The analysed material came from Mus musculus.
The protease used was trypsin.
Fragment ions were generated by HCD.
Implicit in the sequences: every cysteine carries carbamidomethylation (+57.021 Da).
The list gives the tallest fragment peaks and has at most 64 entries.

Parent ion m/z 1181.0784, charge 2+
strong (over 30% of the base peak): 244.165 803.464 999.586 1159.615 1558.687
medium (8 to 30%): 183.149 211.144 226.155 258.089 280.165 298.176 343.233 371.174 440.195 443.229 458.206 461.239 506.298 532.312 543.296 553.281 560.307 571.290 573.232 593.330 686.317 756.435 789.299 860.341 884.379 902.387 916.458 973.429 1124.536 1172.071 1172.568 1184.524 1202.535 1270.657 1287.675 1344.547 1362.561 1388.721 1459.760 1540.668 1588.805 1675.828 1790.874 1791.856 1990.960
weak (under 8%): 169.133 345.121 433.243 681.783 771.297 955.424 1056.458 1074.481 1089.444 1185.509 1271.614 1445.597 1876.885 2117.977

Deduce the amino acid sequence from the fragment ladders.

Precursor at m/z 1181.0784 and 2+, hence neutral mass 2360.142 Da.

y ladder, starting at 19.018 for water plus a proton, read from the C-terminus:
y2 244.165: +225.147 = a mass that would fit K + P
y3 343.233: +99.068 = V
y4 506.298: +163.065 = Y
y5 593.330: +87.032 = S
y7 803.464: +210.134 = a mass that would fit L/I + P
y9 999.586: +196.122 = a mass that would fit P + V
y10 1159.615: +160.029 = C(+57.02)
y11 1287.675: +128.060 = Q
y12 1388.721: +101.046 = T
y13 1459.760: +71.039 = A
y14 1588.805: +129.045 = E
y15 1675.828: +87.023 = S
y16 1790.874: +115.046 = D
Intact peptide (MH+) less the final y ion: 570.28 = a stretch that the mass alone does not identify

In the b series, reading runs from the N-terminus and begins at a proton (1.007):
b2 211.144: +210.137 = a mass that would fit L/I + P
b3 371.174: +160.030 = C(+57.02)
b4 458.206: +87.032 = S
b5 571.290: +113.084 = L/I
b6 686.317: +115.027 = D
b8 902.387: +216.070 = a mass that would fit D + T, or E + S
b9 973.429: +71.042 = A
b10 1074.481: +101.052 = T
b11 1202.535: +128.054 = Q
b12 1362.561: +160.026 = C(+57.02)
b14 1558.687: +196.126 = a mass that would fit P + V
b? 2117.977: +559.290 = a stretch that the mass alone does not identify
Step from the final b ion to the whole peptide (MH+ - H2O): 225.16 = a mass that would fit K + P

Sequence with mass gaps: [gap 210.137]CSLDSEATQC[gap 196.126][gap 210.134]SYV[gap 225.147]. Mass does not tell L from I, so L stands for either.

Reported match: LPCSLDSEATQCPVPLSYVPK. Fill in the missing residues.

- LP: calculated 210.137, observed 210.137
- PV: calculated 196.121, observed 196.126
- PL: calculated 210.137, observed 210.134
- PK: calculated 225.148, observed 225.147
The whole peptide comes to 2360.139 Da, against 2360.142 measured.

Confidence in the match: very strong, 99%
Assigned peaks: [(244.17, "y2"), (343.23, "y3"), (506.30, "y4"), (593.33, "y5"), (803.46, "y7"), (999.59, "y9"), (1159.62, "y10"), (1287.68, "y11"), (1388.72, "y12"), (1459.76, "y13"), (1588.81, "y14"), (1675.83, "y15"), (1790.87, "y16"), (1990.96, "y18"), (1124.54, "y20(2+)"), (211.14, "b2"), (371.17, "b3"), (458.21, "b4"), (571.29, "b5"), (686.32, "b6"), (902.39, "b8"), (973.43, "b9"), (1074.48, "b10"), (1202.54, "b11"), (1362.56, "b12"), (1558.69, "b14"), (2117.98, "b19"), (226.16, "y2-H2O"), (1270.66, "y11-NH3"), (440.20, "b4-H2O"), (553.28, "b5-H2O"), (884.38, "b8-H2O"), (955.42, "b9-H2O"), (1056.46, "b10-H2O"), (1184.52, "b11-H2O"), (1185.51, "b11-NH3"), (1344.55, "b12-H2O"), (1540.67, "b14-H2O"), (183.15, "a2"), (543.30, "a5"), (1172.07, "parent-H2O(2+)"), (1172.57, "parent-NH3(2+)"), (258.09, "internal-PC"), (280.17, "internal-PLS-H2O"), (298.18, "internal-PLS"), (345.12, "internal-PCS"), (461.24, "internal-PLSY"), (560.31, "internal-PLSYV"), (573.23, "internal-PCSLD")]